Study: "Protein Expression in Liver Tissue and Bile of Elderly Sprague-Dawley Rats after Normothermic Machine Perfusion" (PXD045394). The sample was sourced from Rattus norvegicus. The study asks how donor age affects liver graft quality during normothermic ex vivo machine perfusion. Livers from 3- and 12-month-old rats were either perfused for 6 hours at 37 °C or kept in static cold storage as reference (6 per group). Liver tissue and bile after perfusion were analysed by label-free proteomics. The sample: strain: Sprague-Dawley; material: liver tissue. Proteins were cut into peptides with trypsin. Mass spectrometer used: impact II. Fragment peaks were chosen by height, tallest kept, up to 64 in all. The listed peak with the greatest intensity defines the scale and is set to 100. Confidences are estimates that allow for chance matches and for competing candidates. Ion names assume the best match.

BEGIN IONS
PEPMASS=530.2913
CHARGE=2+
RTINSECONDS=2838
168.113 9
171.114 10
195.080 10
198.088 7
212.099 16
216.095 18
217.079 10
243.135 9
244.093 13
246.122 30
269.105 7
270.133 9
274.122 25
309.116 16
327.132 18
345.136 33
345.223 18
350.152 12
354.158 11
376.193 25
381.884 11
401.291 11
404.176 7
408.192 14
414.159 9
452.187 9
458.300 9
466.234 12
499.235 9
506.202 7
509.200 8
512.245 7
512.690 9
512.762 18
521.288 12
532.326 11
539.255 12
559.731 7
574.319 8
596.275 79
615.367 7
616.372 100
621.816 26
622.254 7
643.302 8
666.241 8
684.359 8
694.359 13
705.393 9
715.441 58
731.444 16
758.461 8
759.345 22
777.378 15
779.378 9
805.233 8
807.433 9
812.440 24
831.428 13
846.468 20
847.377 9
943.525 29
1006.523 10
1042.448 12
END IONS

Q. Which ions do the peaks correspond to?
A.
345.223 y3 +LGR
458.300 y4 +L
616.372 y6 +SA
715.441 y7 +V
216.095 b3 +AGS
345.136 b4 +E
198.088 b3-18
327.132 b4-18
521.288 precursor-18^2

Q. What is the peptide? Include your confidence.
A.
* AGSEVSALLGR - high, 99%

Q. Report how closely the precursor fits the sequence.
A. Theoretical m/z = 530.2933, thus error = -3.7 ppm.

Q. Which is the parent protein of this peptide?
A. ATP synthase F(1) complex catalytic subunit beta, mitochondrial (Atp5f1b, P10719), residues 314 to 324; number of other genes with the same peptide: 1.

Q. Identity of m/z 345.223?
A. Peak at m/z 345.223, assigned y3: the last 3 residues (LGR), charge 1+.